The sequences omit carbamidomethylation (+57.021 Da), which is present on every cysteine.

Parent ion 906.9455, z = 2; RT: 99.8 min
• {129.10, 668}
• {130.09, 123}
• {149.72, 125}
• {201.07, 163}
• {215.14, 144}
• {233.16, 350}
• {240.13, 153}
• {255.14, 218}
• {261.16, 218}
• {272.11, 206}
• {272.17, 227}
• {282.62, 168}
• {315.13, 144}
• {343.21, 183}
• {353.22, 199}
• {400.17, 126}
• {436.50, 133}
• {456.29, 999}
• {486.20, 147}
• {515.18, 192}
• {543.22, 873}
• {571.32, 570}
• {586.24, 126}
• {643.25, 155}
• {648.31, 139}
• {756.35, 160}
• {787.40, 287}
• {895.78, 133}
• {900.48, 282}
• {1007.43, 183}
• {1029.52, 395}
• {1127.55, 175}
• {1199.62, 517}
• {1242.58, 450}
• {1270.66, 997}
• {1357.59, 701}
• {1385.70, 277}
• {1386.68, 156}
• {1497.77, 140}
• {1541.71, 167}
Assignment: no reliable match
Precursor neutral mass: 1811.876 Da

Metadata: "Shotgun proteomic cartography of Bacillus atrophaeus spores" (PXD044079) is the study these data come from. Species: Bacillus atrophaeus ATCC 9372. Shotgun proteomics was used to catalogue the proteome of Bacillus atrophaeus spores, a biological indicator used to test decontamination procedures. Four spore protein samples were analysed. Sample conditions: strain: ATCC 9372; material: spores; extract: SDS-PAGE single band, trypsin digest. The proteins were cleaved with trypsin. Instrument of acquisition: Q Exactive HF.